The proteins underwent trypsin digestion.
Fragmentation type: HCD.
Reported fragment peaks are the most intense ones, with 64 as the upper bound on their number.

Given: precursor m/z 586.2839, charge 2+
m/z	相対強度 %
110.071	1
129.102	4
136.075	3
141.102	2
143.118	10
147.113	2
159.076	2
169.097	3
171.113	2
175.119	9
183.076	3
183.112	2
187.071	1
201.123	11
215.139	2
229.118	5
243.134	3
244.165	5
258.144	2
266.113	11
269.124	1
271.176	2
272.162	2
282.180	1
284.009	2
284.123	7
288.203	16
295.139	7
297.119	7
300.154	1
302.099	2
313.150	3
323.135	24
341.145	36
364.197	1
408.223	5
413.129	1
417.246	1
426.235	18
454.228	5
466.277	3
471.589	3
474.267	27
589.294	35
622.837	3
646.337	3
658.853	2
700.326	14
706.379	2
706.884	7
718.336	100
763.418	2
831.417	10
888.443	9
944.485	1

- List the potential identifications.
    (pyro)-QATGIEDGELR 99%

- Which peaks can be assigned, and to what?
  175.119 (y1 +R), 288.203 (y2 +L), 417.246 (y3 +E), 474.267 (y4 +G), 589.294 (y5 +D), 718.336 (y6 +E), 831.417 (y7 +I), 888.443 (y8 +G), 183.076 (b2 +(pyro)-QA), 284.123 (b3 +T), 341.145 (b4 +G), 454.228 (b5 +I), 271.176 (y2-NH3), 700.326 (y6-H2O), 266.113 (b3-H2O), 323.135 (b4-H2O), 313.150 (a4), 426.235 (a5), 143.118 (int. GI-CO), 159.076 (int. TG), 171.113 (int. GI), 187.071 (int. GE), 215.139 (int. IE-CO), 243.134 (int. IE), 272.162 (int. TGI), 300.154 (int. GIE), 302.099 (int. EDG)

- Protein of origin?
  Cullin-4B (CUL4B, Q13620), residues 769 to 779.